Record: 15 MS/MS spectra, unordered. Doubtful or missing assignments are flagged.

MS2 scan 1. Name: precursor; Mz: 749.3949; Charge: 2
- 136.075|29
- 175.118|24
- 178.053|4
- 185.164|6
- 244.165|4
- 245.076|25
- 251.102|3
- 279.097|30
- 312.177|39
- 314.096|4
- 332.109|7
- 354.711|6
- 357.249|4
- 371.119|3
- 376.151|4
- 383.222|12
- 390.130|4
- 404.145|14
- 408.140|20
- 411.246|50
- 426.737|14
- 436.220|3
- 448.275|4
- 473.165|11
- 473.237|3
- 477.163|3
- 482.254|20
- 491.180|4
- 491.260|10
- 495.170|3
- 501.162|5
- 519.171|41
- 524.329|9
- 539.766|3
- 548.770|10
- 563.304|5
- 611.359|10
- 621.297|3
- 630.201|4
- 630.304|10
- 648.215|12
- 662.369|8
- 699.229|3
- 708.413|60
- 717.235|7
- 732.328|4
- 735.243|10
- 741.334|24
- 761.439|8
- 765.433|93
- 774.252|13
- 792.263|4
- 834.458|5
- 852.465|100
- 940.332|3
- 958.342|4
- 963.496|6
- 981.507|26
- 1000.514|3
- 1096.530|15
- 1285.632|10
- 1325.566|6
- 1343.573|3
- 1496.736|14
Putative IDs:
#1 VLN[-17.0265]GNQQVVDTSLK | long shot
#2 VLNGN[-17.0265]QQVVDTSLK | long shot
#3 VLNGNQQ[-17.0265]VVDTSLK | long shot
#4 VLNGNQ[-17.0265]QVVDTSLK | long shot
Observed mass: 1496.775 Da
Explained peaks for the first candidate: 448.28 = y4, 563.30 = y5, 662.37 = y6, 761.44 = y7, 1285.63 = y12, 185.16 = a2

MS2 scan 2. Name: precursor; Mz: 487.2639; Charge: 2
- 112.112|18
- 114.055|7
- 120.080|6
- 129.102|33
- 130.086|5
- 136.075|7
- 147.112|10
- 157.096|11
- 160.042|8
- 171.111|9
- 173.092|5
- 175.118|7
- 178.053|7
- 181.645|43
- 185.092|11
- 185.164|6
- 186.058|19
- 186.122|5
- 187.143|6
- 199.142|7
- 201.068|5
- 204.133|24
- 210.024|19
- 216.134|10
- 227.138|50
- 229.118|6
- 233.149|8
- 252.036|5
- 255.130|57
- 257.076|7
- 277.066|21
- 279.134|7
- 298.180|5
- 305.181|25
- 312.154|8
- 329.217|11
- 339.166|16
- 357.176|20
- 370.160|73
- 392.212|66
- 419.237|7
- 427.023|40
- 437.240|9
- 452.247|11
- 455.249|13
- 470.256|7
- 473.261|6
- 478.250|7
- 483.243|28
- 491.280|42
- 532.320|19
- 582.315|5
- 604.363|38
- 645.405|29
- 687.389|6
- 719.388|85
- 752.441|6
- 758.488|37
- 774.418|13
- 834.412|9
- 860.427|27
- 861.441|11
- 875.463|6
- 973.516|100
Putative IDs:
#1 [+26.0157]-LDDLVSTGK | very likely
Cleavages seen: 8 of 8
Observed mass: 972.513 Da
Explained peaks: 147.11 = y1, 204.13 = y2, 305.18 = y3, 392.21 = y4, 491.28 = y5, 604.36 = y6, 719.39 = y7, 834.41 = y8, 255.13 = b2, 370.16 = b3, 483.24 = b4, 582.32 = b5, 129.10 = y1-H2O, 130.09 = y1-NH3, 186.12 = y2-H2O, 112.11 = a1, 227.14 = a2, 455.25 = a4, 973.52 = precursor, 229.12 = int(DL)

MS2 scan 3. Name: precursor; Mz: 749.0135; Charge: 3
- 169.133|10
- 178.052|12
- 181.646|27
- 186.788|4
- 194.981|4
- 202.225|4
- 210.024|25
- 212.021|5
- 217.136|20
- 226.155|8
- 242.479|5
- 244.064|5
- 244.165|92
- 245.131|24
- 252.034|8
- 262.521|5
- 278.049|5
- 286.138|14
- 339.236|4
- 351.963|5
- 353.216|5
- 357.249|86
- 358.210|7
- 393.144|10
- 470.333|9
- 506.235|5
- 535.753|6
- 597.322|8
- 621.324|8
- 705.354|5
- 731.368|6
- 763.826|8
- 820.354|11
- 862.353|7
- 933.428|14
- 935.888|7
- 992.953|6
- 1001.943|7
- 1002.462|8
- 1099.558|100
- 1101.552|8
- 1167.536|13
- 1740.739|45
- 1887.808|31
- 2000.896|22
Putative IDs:
#1 IMLFTNEDNPHGNDSAK[+27.9949]ASR | long shot
#2 IMLFTNEDNPHGNDS[+27.9949]AKASR | long shot
#3 IMLFTNEDNPHGNDSAKAS[+27.9949]R | long shot
Observed mass: 2244.019 Da
Explained peaks for the first candidate: 933.43 = y9, 535.75 = y10++, 1167.54 = y11, 820.35 = y15++, 1740.74 = y16, 1887.81 = y17, 2000.90 = y18, 245.13 = b2, 358.21 = b3, 862.35 = y16-NH3++, 935.89 = y17-NH3++, 217.14 = a2

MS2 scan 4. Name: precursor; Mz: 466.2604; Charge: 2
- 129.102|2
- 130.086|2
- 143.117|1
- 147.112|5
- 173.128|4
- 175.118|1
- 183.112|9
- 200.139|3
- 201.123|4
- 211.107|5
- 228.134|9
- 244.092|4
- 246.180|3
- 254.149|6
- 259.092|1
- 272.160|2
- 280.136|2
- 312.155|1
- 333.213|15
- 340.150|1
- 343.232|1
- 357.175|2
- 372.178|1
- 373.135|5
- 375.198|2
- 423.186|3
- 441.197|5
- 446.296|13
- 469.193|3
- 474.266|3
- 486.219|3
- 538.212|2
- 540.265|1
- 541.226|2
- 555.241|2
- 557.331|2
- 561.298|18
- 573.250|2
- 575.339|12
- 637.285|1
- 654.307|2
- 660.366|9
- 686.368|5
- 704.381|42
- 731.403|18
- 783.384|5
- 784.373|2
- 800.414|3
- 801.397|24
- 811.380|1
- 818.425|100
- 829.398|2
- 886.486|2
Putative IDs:
#1 ISAVSVAER | very likely
Cleavages seen: 6 of 8
Observed mass: 930.506 Da
Explained peaks: 175.12 = y1, 375.20 = y3, 474.27 = y4, 561.30 = y5, 660.37 = y6, 731.40 = y7, 201.12 = b2, 272.16 = b3, 557.33 = b6, 183.11 = b2-H2O, 254.15 = b3-H2O, 173.13 = a2
Another precursor seems to contribute: INEEISVK, charge 2, m/z 466.26; its peaks: 147.11 = y1, 228.13 = b2, 246.18 = y2, 333.21 = y3, 357.18 = b3, 446.30 = y4, 486.22 = b4, 575.34 = y5, 704.38 = y6, 818.43 = y7

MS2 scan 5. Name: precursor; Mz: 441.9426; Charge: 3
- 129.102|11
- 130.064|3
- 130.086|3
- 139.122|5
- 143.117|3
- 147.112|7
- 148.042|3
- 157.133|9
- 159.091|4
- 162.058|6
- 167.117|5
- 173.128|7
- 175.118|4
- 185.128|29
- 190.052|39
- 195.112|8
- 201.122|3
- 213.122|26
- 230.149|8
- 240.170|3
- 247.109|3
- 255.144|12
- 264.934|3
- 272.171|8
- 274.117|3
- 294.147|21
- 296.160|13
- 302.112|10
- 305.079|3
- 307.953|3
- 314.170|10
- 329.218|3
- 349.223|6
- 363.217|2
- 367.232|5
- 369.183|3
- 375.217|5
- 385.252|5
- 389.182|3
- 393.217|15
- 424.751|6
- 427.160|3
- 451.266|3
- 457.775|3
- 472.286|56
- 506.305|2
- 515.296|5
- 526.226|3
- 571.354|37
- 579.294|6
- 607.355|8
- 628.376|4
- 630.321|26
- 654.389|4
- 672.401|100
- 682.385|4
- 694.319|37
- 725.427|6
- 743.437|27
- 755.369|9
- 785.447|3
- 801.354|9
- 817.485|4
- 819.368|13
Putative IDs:
#1 ALKPPPIK[+27.9949]LYR | toss-up
Observed mass: 1322.806 Da
Explained peaks: 175.12 = y1, 451.27 = y3, 607.36 = y4, 817.49 = y6, 457.78 = y7++, 506.31 = y8++, 185.13 = b2, 167.12 = b2-H2O, 157.13 = a2

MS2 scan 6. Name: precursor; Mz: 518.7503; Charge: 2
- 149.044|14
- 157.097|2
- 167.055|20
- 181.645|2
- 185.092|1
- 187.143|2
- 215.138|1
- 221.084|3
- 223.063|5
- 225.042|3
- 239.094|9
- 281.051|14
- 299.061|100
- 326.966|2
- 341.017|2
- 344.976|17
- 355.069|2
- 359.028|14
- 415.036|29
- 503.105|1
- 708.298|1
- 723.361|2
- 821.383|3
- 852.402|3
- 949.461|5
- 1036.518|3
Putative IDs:
#1 SPEGQDYLK | likely
Observed mass: 1035.486 Da
Explained peaks: 723.36 = y6, 852.40 = y7, 949.46 = y8, 185.09 = b2, 157.10 = a2

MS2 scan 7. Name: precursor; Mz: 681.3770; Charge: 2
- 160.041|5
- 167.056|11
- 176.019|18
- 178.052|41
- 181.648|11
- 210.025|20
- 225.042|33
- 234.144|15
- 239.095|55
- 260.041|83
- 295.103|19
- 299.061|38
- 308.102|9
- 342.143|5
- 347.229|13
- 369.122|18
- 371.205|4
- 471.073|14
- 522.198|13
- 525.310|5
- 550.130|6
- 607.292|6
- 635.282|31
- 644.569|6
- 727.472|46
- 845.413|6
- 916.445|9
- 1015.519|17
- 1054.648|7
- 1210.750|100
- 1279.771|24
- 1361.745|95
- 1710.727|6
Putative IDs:
#1 C[+47.9847]RVDLPLAVLSK | very likely
Cleavages seen: 8 of 11
Observed mass: 1360.739 Da
Explained peaks: 234.14 = y2, 347.23 = y3, 727.47 = y7, 1054.65 = y10, 1210.75 = y11, 308.10 = b2, 522.20 = b4, 635.28 = b5, 845.41 = b7, 916.45 = b8, 1015.52 = b9, 1361.75 = precursor, 371.21 = int(RVD)

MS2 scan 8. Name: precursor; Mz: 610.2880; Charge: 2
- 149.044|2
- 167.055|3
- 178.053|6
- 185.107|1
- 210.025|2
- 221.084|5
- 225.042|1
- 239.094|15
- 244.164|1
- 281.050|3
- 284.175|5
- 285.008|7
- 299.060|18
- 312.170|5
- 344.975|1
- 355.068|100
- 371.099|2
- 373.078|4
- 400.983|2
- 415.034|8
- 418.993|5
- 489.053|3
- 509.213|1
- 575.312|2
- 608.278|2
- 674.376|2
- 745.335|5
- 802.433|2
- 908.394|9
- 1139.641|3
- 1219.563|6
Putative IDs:
#1 [+26.0157]-VWYHVC[+57.0215]SSR | long shot
Observed mass: 1218.561 Da
Explained peaks: 509.21 = y4, 608.28 = y5, 745.34 = y6, 908.39 = y7, 312.17 = b2, 284.18 = a2, 1219.56 = precursor

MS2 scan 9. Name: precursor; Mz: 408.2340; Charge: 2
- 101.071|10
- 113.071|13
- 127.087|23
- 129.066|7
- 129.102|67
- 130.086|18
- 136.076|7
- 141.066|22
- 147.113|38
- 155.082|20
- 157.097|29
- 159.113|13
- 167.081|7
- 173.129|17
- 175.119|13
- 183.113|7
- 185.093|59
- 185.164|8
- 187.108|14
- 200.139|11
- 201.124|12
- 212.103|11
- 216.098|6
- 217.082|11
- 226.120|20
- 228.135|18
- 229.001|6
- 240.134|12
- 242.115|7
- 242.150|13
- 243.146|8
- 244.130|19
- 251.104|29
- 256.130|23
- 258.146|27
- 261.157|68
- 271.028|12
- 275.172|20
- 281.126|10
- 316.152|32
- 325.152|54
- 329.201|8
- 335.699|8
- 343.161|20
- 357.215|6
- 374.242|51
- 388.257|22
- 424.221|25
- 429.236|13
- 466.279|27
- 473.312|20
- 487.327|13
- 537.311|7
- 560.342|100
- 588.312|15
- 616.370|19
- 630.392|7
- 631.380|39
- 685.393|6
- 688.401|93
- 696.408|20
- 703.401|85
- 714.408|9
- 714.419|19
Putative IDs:
#1 [+26.0157]-TGASVLNK | very likely
Cleavages seen: 7 of 7
Observed mass: 814.453 Da
Explained peaks: 147.11 = y1, 261.16 = y2, 374.24 = y3, 473.31 = y4, 560.34 = y5, 631.38 = y6, 688.40 = y7, 185.09 = b2, 256.13 = b3, 343.16 = b4, 129.10 = y1-H2O, 130.09 = y1-NH3, 243.15 = y2-H2O, 244.13 = y2-NH3, 357.22 = y3-NH3, 335.70 = y7-H2O++, 167.08 = b2-H2O, 325.15 = b4-H2O, 424.22 = b5-H2O, 157.10 = a2, 228.14 = a3, 101.07 = int(GA-CO), 129.07 = int(GA), 159.11 = int(SV-CO), 187.11 = int(SV), 216.10 = int(GAS), 240.13 = int(ASV-H2O), 258.15 = int(ASV)

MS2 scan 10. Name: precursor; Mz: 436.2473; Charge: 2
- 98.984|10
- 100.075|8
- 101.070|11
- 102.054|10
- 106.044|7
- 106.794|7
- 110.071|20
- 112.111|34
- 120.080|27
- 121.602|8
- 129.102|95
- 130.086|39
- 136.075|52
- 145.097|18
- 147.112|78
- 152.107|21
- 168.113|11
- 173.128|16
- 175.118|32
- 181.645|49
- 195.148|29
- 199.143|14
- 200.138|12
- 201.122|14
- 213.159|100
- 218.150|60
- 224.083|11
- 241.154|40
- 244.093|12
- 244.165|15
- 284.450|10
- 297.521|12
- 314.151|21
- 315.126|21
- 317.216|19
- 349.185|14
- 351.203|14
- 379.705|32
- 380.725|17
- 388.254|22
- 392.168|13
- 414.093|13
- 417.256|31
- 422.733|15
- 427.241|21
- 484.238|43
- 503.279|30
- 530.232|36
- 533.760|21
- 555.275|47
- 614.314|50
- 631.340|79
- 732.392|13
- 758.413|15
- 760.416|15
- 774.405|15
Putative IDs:
#1 [+26.0157]-LTQDAVAK | very likely
Cleavages seen: 7 of 7
Observed mass: 870.480 Da
Explained peaks: 147.11 = y1, 218.15 = y2, 317.22 = y3, 388.25 = y4, 503.28 = y5, 631.34 = y6, 732.39 = y7, 241.15 = b2, 484.24 = b4, 555.28 = b5, 129.10 = y1-H2O, 130.09 = y1-NH3, 200.14 = y2-H2O, 201.12 = y2-NH3, 614.31 = y6-NH3, 351.20 = b3-H2O, 112.11 = a1, 213.16 = a2, 427.24 = precursor-H2O++, 244.09 = int(QD), 315.13 = int(QDA), 101.07 = immonium Q

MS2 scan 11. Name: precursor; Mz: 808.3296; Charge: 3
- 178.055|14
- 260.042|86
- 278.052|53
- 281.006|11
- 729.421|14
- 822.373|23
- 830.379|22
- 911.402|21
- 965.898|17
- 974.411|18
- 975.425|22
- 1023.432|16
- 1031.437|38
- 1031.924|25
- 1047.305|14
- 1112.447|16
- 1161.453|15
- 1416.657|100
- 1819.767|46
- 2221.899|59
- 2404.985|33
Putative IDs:
#1 NSC[+57.0215]NQC[+57.0215]NEPRPEDSRPSGGDF | very likely
Cleavages seen: 7 of 20
Observed mass: 2421.967 Da
Cleavage: one end was not made by the enzyme
Explained peaks: 822.37 = y8, 1416.66 = y13, 830.38 = y15++, 1819.77 = y16, 974.41 = y17++, 1031.44 = y18++, 2221.90 = y19, 965.90 = y17-NH3++

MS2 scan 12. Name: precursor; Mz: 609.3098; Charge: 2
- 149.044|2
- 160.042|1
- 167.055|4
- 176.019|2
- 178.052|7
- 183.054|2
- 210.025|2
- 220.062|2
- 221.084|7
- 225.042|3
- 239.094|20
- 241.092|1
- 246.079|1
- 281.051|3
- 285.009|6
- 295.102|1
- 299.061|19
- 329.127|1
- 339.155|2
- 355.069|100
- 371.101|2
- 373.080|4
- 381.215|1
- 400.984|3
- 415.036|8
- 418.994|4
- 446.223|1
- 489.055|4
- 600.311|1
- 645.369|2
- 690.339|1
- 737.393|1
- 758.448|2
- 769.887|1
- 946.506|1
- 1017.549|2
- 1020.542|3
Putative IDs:
#1 [+26.0157]-MNGMLLNDRK | long shot
Observed mass: 1216.605 Da
Explained peaks: 645.37 = y5, 758.45 = y6, 946.51 = y8, 329.13 = b3, 600.31 = precursor-H2O++

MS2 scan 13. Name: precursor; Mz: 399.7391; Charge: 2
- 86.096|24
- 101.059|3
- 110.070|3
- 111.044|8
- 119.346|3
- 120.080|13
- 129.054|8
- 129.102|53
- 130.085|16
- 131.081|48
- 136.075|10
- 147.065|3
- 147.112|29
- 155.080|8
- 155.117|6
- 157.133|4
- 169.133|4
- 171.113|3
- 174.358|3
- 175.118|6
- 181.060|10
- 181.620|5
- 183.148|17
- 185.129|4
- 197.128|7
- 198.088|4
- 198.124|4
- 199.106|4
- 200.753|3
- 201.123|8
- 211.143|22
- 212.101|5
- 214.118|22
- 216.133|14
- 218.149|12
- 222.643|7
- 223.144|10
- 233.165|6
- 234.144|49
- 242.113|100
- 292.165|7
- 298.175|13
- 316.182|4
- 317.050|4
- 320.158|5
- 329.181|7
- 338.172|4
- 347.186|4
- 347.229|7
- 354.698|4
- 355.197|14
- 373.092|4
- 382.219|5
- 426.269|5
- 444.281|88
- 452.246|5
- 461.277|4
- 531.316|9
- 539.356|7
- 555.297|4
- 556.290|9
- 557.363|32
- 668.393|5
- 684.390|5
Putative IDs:
#1 [+26.0157]-SQIPLSK | very likely
Cleavages seen: 5 of 6
Observed mass: 797.464 Da
Explained peaks: 147.11 = y1, 234.14 = y2, 347.23 = y3, 444.28 = y4, 222.64 = y4++, 557.36 = y5, 242.11 = b2, 355.20 = b3, 452.25 = b4, 129.10 = y1-H2O, 130.09 = y1-NH3, 216.13 = y2-H2O, 426.27 = y4-H2O, 539.36 = y5-H2O, 668.39 = y6-NH3, 338.17 = b3-NH3, 214.12 = a2, 183.15 = int(IP-CO), 201.12 = int(LS), 211.14 = int(IP), 298.18 = int(PLS), 86.10 = immonium L/I

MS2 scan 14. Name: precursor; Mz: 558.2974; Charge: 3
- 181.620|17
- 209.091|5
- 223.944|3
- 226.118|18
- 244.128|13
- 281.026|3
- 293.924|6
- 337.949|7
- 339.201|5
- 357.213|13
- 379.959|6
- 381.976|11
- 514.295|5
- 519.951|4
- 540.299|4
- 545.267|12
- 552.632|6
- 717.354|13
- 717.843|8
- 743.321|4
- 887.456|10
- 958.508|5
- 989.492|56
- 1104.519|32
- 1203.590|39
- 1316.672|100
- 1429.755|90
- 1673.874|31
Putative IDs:
#1 DKIIVN[+0.9840]DRQLAC[+57.0215]AR | very likely
Cleavages seen: 6 of 13
Observed mass: 1671.870 Da
Explained peaks: 989.49 = y8, 1104.52 = y9, 1203.59 = y10, 1316.67 = y11, 1429.76 = y12, 519.95 = y13+++, 244.13 = b2, 357.21 = b3, 226.12 = b2-H2O, 339.20 = b3-H2O

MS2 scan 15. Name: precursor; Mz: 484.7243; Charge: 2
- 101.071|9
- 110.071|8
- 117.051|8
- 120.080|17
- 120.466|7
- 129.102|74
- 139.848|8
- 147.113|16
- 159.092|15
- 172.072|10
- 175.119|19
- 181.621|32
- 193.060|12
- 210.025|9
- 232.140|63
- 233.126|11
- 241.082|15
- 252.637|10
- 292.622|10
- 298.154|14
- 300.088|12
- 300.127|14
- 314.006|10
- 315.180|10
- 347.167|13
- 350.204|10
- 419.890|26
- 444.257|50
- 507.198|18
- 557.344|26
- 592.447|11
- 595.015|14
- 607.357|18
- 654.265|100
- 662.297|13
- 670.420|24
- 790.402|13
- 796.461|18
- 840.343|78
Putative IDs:
#1 KWFC[+57.0215]N[+0.9840]GR | near certain
Cleavages seen: 6 of 6
Observed mass: 967.434 Da
Explained peaks: 175.12 = y1, 232.14 = y2, 347.17 = y3, 507.20 = y4, 654.27 = y5, 840.34 = y6, 315.18 = b2, 298.15 = b2-NH3, 120.08 = immonium F, 159.09 = immonium W

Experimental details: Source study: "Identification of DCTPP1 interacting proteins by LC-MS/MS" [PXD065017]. The sample derives from Homo sapiens. Protein cleavage by trypsin. The mass spectrometer was Orbitrap Eclipse. Fragment m/z values are singly charged equivalents where a charge could be assigned, and as recorded otherwise.